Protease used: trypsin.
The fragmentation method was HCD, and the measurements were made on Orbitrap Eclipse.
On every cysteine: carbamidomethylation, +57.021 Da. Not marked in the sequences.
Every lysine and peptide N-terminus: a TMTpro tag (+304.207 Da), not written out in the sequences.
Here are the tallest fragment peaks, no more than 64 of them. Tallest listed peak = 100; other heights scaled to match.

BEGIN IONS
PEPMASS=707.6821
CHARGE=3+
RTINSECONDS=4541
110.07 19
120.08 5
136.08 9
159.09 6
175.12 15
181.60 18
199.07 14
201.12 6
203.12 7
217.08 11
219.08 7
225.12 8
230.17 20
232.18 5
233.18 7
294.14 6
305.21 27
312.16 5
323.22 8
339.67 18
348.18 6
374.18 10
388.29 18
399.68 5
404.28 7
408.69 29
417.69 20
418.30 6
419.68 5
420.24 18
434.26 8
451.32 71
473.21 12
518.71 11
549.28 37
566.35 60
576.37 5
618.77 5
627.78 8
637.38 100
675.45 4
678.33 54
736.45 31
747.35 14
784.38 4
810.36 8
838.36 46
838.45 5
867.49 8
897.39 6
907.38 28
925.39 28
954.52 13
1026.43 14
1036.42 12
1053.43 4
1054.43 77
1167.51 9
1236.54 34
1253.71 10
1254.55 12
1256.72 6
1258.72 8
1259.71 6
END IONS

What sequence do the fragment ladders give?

Since the precursor at m/z 707.6821 has charge 3+, its neutral mass is 2120.024 Da.

For the y series, read from the C-terminus and start from water plus a proton (19.018):
y1 451.32: +432.30 = K(+304.21)
y2 566.35: +115.03 = D
y3 637.38: +71.03 = A
y4 736.45: +99.07 = V
y5 867.49: +131.04 = M
y6 954.52: +87.03 = S
Mass difference, last y ion to MH+: 1166.51 = a gap of unknown composition

b ladder from the N-terminus, baseline proton = 1.007:
b1 420.24: +419.23 = D with the terminal +304.21
b2 549.28: +129.04 = E
b3 678.33: +129.05 = E
b4 838.36: +160.03 = C(+57.02)
b5 925.39: +87.03 = S
b6 1054.43: +129.04 = E
b7 1167.51: +113.08 = L/I
b8 1254.55: +87.04 = S

DEECSELSMVADK, calculated mass 2120.026 Da, is the peptide that was matched. The masses do not tell L from I, so that choice is not read from the ladders.

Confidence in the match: 0.99
Fragment matches: internal SE-H2O = 199.07 | internal LS = 201.12 | internal SE = 217.08 | internal SM = 219.08 | intact tag = 305.21 | b1 = 420.24 | y1 = 451.32 | b2 = 549.28 | y2 = 566.35 | y3 = 637.38 | b3 = 678.33 | y4 = 736.45 | a4 = 810.36 | b4 = 838.36 | y5 = 867.49 | a5 = 897.39 | b5-H2O = 907.38 | b5 = 925.39 | y6 = 954.52 | a6 = 1026.43 | b6-H2O = 1036.42 | b6 = 1054.43 | b7 = 1167.51 | b8-H2O = 1236.54 | b8 = 1254.55